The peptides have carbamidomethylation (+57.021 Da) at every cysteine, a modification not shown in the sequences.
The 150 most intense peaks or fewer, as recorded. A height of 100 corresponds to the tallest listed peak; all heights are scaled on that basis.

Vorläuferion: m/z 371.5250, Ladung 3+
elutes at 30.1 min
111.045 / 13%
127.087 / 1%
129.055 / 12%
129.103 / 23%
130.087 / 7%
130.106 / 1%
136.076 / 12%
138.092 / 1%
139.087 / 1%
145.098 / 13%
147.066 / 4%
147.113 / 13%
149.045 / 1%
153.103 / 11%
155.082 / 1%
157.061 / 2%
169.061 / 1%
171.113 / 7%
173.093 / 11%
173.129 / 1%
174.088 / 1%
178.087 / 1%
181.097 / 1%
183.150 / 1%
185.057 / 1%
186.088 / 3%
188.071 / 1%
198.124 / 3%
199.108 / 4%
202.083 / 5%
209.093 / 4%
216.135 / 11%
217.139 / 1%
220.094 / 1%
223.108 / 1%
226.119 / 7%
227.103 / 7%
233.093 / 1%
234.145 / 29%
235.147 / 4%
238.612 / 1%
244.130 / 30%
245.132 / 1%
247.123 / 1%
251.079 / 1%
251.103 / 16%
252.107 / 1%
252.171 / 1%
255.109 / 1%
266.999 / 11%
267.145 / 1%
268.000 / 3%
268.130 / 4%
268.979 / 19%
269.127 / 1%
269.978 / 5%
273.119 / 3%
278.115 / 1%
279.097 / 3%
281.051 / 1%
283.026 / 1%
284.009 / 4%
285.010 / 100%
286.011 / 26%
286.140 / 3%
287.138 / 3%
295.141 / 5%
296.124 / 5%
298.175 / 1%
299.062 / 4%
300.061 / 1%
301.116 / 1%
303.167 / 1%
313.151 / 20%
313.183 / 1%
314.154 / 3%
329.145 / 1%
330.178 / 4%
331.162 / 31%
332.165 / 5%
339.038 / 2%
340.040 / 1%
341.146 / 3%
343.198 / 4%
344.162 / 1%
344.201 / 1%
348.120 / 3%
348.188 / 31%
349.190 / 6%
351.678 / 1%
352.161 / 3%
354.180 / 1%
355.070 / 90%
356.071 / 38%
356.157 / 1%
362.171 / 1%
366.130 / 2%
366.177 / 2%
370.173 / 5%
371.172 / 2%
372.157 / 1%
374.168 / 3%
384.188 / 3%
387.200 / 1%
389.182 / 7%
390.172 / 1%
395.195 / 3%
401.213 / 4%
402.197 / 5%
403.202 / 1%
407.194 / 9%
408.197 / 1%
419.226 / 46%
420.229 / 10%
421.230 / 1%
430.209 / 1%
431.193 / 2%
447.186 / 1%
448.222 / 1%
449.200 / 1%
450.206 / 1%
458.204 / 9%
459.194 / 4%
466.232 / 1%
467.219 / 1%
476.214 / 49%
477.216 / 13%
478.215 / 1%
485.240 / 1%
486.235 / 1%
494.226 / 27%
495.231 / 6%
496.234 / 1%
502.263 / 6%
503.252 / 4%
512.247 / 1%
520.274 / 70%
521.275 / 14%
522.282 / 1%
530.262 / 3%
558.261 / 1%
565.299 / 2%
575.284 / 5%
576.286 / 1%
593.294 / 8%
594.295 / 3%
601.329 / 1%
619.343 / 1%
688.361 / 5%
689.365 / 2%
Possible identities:
1) KDYSVTANSK: 99%
Bonds covered: 8 of 9; Taxon: Homo sapiens; Observed mass: 1111.553 Da; Residues the ladder does not order: K1-D2
Peak annotations: 129.103 y1-H2O, 130.087 y1-NH3, 130.106 y1-H2O iso1, 136.076 immonium Y, 145.098 int(TA-CO), 147.113 y1, 155.082 int(TA-H2O), 173.093 int(TA), 174.088 int(NS-CO), 186.088 int(AN), 202.083 int(NS), 216.135 a2, 217.139 a2 iso1, 223.108 int(YS-CO), 226.119 b2-H2O, 227.103 b2-NH3, 233.093 int(YS-H2O), 234.145 y2, 235.147 y2 iso1, 238.612 b4-H2O^2+, 244.130 b2, 245.132 b2 iso1, 251.103 int(YS), 252.107 int(YS) iso1, 255.109 int(ANS-H2O), 269.127 int(TAN-H2O), 273.119 int(ANS), 279.097 int(DY), 287.138 int(TAN), 330.178 y3-H2O, 331.162 y3-NH3, 332.165 y3-NH3 iso1, 348.120 int(DYS-H2O), 348.188 y3, 349.190 y3 iso1, 366.130 int(DYS), 374.168 int(TANS), 389.182 b3-H2O, 401.213 y4-H2O, 402.197 y4-NH3, 403.202 y4-NH3 iso1, 407.194 b3, 408.197 b3 iso1, 419.226 y4, 420.229 y4 iso1, 421.230 y4 iso2, 466.232 a4, 476.214 b4-H2O, 477.216 b4-H2O iso1, 478.215 b4-H2O iso2, 494.226 b4, 495.231 b4 iso1, 496.234 b4 iso2, 502.263 y5-H2O, 503.252 y5-NH3, 520.274 y5, 521.275 y5 iso1, 522.282 y5 iso2, 565.299 a5, 575.284 b5-H2O, 576.286 b5-H2O iso1, 593.294 b5, 594.295 b5 iso1, 601.329 y6-H2O, 619.343 y6, 688.361 y7-H2O, 689.365 y7-H2O iso1

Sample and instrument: Origin (species): Homo sapiens. Fragmented using HCD.